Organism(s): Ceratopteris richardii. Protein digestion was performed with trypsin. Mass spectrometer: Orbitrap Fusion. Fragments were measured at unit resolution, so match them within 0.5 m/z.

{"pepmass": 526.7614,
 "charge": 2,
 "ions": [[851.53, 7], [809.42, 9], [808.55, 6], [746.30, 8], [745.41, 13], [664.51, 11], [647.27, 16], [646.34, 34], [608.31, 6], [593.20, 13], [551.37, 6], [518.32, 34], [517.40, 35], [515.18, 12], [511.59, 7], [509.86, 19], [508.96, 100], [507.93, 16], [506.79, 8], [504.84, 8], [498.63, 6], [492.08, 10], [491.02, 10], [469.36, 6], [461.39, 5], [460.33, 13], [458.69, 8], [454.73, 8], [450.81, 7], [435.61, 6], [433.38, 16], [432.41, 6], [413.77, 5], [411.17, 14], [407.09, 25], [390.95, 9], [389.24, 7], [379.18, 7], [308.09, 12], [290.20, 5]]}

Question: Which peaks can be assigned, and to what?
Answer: 308.09 = b3, 379.18 = a4, 407.09 = b4, 454.73 = y7^2+, 460.33 = y4, 461.39 = y4 13C, 517.40 = precursor-H2O^2+, 593.20 = b5, 646.34 = y5, 647.27 = y5 13C, 664.51 = b6, 745.41 = y6, 746.30 = y6 13C

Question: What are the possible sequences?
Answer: SGYVWAVDR
Est. probability: 99%

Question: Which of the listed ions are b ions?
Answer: b3, b4, b5 and b6.

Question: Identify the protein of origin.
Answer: Pyrrolo-quinoline quinone repeat domain-containing protein (KP509_09G015400, A0A8T2U0H1), residues 419 to 427; number of other genes with the same peptide: 1.

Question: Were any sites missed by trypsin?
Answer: Zero.